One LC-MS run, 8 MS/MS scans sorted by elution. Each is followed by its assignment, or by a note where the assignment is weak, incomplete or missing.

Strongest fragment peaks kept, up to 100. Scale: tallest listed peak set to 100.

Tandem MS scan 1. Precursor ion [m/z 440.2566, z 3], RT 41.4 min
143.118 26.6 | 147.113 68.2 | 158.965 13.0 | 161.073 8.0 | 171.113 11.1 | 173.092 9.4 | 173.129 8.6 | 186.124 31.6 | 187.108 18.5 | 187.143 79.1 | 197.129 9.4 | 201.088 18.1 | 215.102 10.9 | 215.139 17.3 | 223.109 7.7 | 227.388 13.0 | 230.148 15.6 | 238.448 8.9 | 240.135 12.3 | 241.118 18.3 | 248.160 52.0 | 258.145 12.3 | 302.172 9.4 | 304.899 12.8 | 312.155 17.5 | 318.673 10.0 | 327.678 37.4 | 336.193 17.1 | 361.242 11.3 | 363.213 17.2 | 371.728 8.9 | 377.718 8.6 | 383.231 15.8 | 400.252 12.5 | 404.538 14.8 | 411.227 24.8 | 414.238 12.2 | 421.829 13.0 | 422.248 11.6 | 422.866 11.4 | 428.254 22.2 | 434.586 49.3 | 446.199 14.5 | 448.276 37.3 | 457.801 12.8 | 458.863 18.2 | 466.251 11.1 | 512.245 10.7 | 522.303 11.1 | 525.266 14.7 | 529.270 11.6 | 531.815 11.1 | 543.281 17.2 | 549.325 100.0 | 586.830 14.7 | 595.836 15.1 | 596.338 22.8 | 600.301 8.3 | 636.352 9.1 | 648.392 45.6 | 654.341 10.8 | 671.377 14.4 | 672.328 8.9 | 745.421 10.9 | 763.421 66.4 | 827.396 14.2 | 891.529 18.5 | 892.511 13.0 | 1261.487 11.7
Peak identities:
ion	m/z
internal AV-CO	143.118
y1	147.113
internal AV	171.113
internal EA-CO	173.092
internal DV-CO	187.108
internal LT-CO	187.143
internal LT-H2O	197.129
internal EA	201.088
internal DV	215.102
internal LT	215.139
a2	230.148
b2-H2O	240.135
b2-NH3	241.118
y2	248.160
b2	258.145
internal TSL	302.172
b3-NH3	312.155
b6-NH3^2	327.678
b6^2	336.193
y3	361.242
b4-NH3	411.227
internal AVKD	414.238
b4	428.254
p-NH3^3	434.586
y4	448.276
y10-H2O^2	522.303
y5	549.325
b11^2	586.830
y11^2	595.836
y6	648.392
b6-NH3	654.341
b6	671.377
y7	763.421
Potential peptides:
- KEAVKDVTSLTK (confident, 99%)

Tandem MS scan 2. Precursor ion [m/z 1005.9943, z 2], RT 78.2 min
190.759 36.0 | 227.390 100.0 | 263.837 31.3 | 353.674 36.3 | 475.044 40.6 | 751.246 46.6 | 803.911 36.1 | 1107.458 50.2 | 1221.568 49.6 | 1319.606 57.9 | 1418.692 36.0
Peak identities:
ion	m/z
y11	1107.458
y13	1319.606
y14	1418.692
Potential peptides:
- HGIEGVVVIGGDGSYHGAMR (tentative, 60%)

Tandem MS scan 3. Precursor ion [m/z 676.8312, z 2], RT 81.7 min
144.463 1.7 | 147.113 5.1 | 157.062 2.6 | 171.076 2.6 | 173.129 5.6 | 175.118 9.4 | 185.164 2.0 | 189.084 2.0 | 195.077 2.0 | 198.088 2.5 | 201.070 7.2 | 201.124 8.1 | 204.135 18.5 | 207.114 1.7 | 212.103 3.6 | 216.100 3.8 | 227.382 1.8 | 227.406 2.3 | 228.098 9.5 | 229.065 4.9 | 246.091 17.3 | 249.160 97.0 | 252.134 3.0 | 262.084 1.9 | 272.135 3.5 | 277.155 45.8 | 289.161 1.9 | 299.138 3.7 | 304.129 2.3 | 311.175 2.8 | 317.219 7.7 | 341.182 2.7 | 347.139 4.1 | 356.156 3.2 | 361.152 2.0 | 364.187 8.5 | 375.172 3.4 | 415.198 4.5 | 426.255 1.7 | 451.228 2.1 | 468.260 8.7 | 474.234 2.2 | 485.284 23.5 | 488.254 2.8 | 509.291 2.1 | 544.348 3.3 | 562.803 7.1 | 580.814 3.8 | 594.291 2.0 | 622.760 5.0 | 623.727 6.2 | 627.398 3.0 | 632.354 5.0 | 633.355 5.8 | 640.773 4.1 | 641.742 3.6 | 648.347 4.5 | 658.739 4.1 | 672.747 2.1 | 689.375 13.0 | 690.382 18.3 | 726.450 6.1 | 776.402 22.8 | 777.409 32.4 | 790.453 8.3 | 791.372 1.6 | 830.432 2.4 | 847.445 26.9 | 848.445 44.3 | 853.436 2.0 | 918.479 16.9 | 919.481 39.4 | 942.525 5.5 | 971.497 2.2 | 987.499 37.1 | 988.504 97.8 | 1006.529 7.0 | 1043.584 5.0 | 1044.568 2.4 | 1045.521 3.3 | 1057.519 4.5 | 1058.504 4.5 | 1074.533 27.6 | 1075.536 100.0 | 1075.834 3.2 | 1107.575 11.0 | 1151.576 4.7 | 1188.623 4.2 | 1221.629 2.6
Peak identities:
ion	m/z
y1	147.113
y2	204.135
b2-NH3	229.065
b2	246.091
y3	317.219
b3	347.139
internal M(ox)NI	375.172
internal M(ox)NII	488.254
y5	544.348
y7-CH4SO	726.450
y7	790.453
y9-CH4SO	942.525
y9-H2O	988.504
y9	1006.529
y10-CH4SO	1043.584
y10	1107.575
y11	1221.629
Potential peptides:
- MNTSEVM(ox)NIIGK (confident, 99%)

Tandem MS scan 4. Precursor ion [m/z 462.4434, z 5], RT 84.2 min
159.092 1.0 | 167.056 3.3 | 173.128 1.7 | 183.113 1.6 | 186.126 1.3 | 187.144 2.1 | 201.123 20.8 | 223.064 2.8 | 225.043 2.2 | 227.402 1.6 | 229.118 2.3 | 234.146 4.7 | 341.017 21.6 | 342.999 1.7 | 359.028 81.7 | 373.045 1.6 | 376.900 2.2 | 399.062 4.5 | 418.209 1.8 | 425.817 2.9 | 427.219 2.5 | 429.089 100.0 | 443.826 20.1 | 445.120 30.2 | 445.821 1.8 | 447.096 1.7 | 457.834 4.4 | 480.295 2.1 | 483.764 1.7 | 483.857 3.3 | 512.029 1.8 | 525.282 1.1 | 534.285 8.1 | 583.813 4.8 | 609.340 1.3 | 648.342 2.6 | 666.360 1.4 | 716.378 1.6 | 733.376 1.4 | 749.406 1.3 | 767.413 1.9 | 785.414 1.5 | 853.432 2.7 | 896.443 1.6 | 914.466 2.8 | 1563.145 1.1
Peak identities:
ion	m/z
a2	201.123
b2	229.118
y2	234.146
y7^2	427.219
y8^2	483.764
y9-H2O^2	525.282
y9^2	534.285
b5-H2O	609.340
y11^2	648.342
y6	716.378
y7	853.432
Potential peptides:
- DIEIRVEGTEVTLHRPNDSK (fairly confident, 90%)

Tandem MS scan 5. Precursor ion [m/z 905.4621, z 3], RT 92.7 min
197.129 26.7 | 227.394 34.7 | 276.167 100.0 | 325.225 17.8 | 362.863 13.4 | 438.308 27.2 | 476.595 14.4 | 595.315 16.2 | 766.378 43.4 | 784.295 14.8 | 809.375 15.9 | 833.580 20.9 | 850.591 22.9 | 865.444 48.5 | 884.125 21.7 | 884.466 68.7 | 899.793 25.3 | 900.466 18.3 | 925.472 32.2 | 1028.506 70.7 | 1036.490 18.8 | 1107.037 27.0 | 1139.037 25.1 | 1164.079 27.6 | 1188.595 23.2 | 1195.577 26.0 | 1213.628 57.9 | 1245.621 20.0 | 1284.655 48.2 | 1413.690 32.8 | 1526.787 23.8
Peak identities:
ion	m/z
internal PV	197.129
y2	276.167
b3	325.225
b4	438.308
y6	766.378
y7	865.444
p-CH4SO^3	884.125
p-NH3^3	899.793
b17^2	925.472
y8	1028.506
y20-CH4SO^2	1107.037
y20^2	1139.037
b11	1188.595
y21^2	1195.577
y10	1213.628
y11	1284.655
y12	1413.690
y13	1526.787
Potential peptides:
- KPVITESSM(ox)AQLEAGKYVFEVDTR (fairly confident, 90%)

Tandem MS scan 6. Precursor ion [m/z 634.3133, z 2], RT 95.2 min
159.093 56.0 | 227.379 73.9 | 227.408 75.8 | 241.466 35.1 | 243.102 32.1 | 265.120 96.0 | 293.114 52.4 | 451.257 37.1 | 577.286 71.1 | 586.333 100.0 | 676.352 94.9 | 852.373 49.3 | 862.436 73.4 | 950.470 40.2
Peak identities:
ion	m/z
immonium W	159.093
a2	265.120
b2	293.114
y5	577.286
y6	676.352
y7	862.436
Potential peptides:
- EYIWVVDESK (fairly confident, 90%)

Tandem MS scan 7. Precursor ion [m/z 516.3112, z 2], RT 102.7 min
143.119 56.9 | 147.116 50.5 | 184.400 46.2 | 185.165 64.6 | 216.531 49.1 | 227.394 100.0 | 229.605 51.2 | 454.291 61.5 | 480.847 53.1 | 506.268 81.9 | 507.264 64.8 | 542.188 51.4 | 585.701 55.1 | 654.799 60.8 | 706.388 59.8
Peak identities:
ion	m/z
a2	185.165
y4	506.268
y6	706.388
Potential peptides:
- VLLVTPFDK (fairly confident, 90%)

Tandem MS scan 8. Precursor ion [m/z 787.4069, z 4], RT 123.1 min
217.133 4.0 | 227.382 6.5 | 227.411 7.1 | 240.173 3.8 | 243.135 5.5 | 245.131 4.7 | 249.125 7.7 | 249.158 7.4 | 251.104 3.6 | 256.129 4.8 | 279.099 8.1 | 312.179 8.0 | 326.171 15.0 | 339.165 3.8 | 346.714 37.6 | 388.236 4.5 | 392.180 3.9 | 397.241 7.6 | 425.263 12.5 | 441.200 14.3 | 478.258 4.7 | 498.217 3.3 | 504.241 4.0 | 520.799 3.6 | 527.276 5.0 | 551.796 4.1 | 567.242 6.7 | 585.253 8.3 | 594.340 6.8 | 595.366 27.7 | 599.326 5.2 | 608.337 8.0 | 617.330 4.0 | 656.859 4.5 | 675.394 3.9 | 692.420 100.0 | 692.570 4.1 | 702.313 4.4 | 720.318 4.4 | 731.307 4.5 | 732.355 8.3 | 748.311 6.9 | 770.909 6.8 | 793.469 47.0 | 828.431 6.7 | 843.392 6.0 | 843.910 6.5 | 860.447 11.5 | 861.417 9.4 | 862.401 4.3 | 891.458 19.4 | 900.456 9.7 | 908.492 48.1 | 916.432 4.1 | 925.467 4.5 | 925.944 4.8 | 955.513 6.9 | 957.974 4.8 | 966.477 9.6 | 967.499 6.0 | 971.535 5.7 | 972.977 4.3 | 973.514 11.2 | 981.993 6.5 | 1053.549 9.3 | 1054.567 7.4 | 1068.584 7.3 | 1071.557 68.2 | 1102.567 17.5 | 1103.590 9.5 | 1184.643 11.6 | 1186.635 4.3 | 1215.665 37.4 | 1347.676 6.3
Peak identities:
ion	m/z
a2	217.133
internal IE	243.135
b2	245.131
internal SY	251.104
internal PGT	256.129
internal YD	279.099
y2	312.179
internal PLD	326.171
y6^2	346.714
y7-H2O^2	388.236
internal IYD	392.180
y7^2	397.241
y3	425.263
internal PLDD	441.200
b9-H2O^2	478.258
internal PLDDG	498.217
b5	504.241
y9-H2O^2	527.276
b10^2	551.796
internal PLDDGS	585.253
y5	595.366
b6-H2O	599.326
b11^2	608.337
b6	617.330
b12^2	656.859
y6-NH3	675.394
y6	692.420
b7	732.355
b14^2	770.909
y7	793.469
b15^2	828.431
b8	860.447
y15^2	861.417
y8-NH3	891.458
b17^2	900.456
y8	908.492
b9-H2O	955.513
y17-NH3^2	957.974
y17^2	966.477
b18-H2O^2	972.977
b18^2	981.993
y9-H2O	1053.549
y9	1071.557
b10	1102.567
y10	1184.643
b11	1215.665
Potential peptides:
- FPGTTLDKIEIPLDDGSYIYDTPGIIHR (confident, 98%)

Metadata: The sample originates from Streptococcus pneumoniae D39. The study examines how the conserved streptococcal S protein (Ess) coordinates cell wall repair and modification in Streptococcus pneumoniae. Proteins interacting with the S protein were identified by GFP-Trap pull-down of a GFP-Ess fusion strain compared with a strain expressing GFP alone as a negative control, followed by LC-MS/MS. Cells grown in C+Y to OD600 0.2, detergent lysis and sonication, GFP-Trap pull-down; on-bead miST digestion (deoxycholate, chloroacetamide, Trypsin/LysC), SCX desalting; LC-MS/MS on Orbitrap Exploris 480. enzyme=trypsin. Instrument: Orbitrap Exploris 480.